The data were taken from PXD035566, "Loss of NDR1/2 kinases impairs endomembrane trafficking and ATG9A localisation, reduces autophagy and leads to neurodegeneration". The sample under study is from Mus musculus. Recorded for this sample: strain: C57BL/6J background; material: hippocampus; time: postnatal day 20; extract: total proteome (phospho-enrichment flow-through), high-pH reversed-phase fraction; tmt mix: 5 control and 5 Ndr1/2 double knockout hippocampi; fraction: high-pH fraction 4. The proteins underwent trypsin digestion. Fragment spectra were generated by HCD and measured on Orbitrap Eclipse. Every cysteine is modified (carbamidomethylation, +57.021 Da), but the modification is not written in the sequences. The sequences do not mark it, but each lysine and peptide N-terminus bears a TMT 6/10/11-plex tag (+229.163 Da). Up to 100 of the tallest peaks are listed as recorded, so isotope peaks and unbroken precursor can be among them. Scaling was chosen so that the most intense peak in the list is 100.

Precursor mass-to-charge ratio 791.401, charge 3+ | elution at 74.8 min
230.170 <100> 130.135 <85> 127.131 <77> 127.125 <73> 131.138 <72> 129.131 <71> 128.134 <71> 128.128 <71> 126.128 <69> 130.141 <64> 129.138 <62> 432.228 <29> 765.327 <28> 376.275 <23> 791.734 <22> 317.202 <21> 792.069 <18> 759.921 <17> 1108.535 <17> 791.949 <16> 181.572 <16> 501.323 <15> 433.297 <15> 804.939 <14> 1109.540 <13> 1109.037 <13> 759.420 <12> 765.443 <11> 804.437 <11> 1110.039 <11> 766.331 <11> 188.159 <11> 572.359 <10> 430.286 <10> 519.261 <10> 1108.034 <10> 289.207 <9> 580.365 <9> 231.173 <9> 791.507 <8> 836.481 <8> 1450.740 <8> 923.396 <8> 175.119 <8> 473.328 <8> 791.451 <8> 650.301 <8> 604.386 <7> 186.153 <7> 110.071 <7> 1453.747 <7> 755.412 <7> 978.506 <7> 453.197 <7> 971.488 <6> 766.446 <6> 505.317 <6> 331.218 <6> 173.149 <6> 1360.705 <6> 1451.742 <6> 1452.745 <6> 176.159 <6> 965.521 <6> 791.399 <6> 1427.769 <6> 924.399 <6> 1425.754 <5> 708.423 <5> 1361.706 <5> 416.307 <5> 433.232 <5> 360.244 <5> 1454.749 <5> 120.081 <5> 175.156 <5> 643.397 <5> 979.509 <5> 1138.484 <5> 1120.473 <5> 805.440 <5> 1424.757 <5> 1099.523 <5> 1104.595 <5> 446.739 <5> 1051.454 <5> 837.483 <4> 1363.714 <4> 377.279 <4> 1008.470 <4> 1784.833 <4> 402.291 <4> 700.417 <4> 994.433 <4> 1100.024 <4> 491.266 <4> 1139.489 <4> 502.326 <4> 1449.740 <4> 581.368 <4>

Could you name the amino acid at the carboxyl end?
K (lysine).

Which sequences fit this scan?
SDSMDTGAGSIREAGGAFGK
Confidence: 99%
Other possibilities: none found

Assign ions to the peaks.
F immonium (120.081), tag reporter (126.128), tag reporter (127.125), tag reporter (127.131), tag reporter (128.128), tag reporter (128.134), tag reporter (129.131), tag reporter (129.138), tag reporter (130.135), tag reporter (130.141), tag reporter (131.138), tag ion (230.170), tag ion isotope (231.173), a1 (289.207), b1 (317.202), y1 (376.275), y1 isotope (377.279), b2 (432.228), b2 isotope (433.232), y2 (433.297), a3 (491.266), b3 (519.261), y3 (580.365), y3 isotope (581.368), b4 (650.301), y5 (708.423), b5 (765.327), y6 (765.443), b5 isotope (766.331), y6 isotope (766.446), precursor³⁺ (791.399), y15²⁺ (804.437), y15²⁺ isotope (804.939), y15²⁺ 2nd isotope (805.440), y7 (836.481), y7 isotope (837.483), b7 (923.396), b7 isotope (924.399), y8 (965.521), b8 (994.433), b9 (1051.454), y9-NH3 (1104.595), b10-H2O (1120.473), b10 (1138.484), b10 isotope (1139.489)

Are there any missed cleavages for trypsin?
Yes: after R12 (1 in all).